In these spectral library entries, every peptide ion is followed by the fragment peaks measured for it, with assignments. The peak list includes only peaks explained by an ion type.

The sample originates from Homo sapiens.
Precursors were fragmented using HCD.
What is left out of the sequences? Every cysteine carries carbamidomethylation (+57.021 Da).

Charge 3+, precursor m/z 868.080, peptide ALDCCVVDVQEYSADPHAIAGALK
mz[136.076]=5 (imm. Y)
mz[147.113]=6 (y1)
mz[215.103]=6 (internal VD)
mz[229.118]=10 (internal LD)
mz[235.119]=8 (internal PH)
mz[256.166]=11 (internal AIA)
mz[258.109]=12 (internal QE)
mz[260.197]=7 (y2)
mz[300.156]=9 (b3)
mz[388.256]=12 (y4)
mz[390.740]=5 (y8++)
mz[421.172]=5 (internal QEY)
mz[439.267]=27 (y9++)
mz[459.293]=26 (y5)
mz[472.206]=10 (internal DVQE)
mz[572.376]=13 (y6)
mz[575.815]=7 (y12++)
mz[643.415]=13 (y7)
mz[657.352]=6 (y13++)
mz[776.892]=5 (y15-H2O++)
mz[777.395]=7 (y15-H2O++ isotope)
mz[785.897]=6 (y15++)
mz[786.398]=7 (y15++ isotope)
mz[835.432]=9 (y16++)
mz[877.526]=100 (y9)
mz[892.945]=21 (y17++)
mz[942.480]=28 (y18++)
mz[992.015]=9 (y19++)
mz[992.544]=24 (y10)
mz[1007.424]=6 (b18-NH3++)
mz[1063.594]=11 (y11)
mz[1150.623]=23 (y12)
mz[1313.684]=12 (y13)
mz[1442.734]=7 (y14)
P(correct): 99%

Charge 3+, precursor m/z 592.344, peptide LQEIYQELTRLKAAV
mz[136.077]=54 (imm. Y)
mz[197.130]=10 (internal LT-H2O)
mz[214.157]=7 (a2)
mz[215.140]=35 (internal LT)
mz[225.125]=38 (b2-NH3)
mz[230.116]=10 (internal QE-CO)
mz[242.151]=80 (b2)
mz[243.135]=22 (internal EI)
mz[258.110]=25 (internal QE)
mz[292.131]=33 (internal YQ)
mz[354.166]=13 (b3-NH3)
mz[371.195]=46 (b3)
mz[405.216]=7 (internal IYQ)
mz[421.174]=18 (internal YQE)
mz[500.816]=13 (y9++)
mz[534.260]=15 (internal QEIY)
mz[555.840]=16 (y10-H2O++)
mz[556.332]=32 (y10-NH3++)
mz[564.845]=25 (y10++)
mz[646.376]=93 (y11++)
mz[657.445]=31 (y6)
mz[702.919]=39 (y12++)
mz[767.441]=100 (y13++)
mz[822.465]=10 (y14-H2O++)
mz[822.957]=37 (y14-NH3++)
mz[831.471]=16 (y14++)
mz[871.578]=51 (y8)
mz[1000.623]=63 (y9)
mz[1111.654]=10 (y10-NH3)
mz[1128.680]=39 (y10)
mz[1291.746]=23 (y11)
P(correct): 99%

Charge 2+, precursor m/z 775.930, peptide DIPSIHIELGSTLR
mz[110.072]=22 (imm. H)
mz[175.119]=34 (y1)
mz[201.124]=44 (a2)
mz[229.118]=23 (b2)
mz[395.192]=17 (b4-H2O)
mz[435.236]=21 (internal PSIH)
mz[508.277]=17 (b5-H2O)
mz[513.294]=8 (y9++)
mz[533.303]=34 (y5)
mz[548.319]=17 (internal PSIHI)
mz[646.389]=34 (y6)
mz[661.876]=100 (y12++)
mz[663.352]=24 (b6)
mz[677.359]=8 (internal PSIHIE)
mz[718.420]=30 (y13++)
mz[888.519]=63 (y8)
mz[1025.575]=90 (y9)
mz[1322.754]=20 (y12)
P(correct): 99%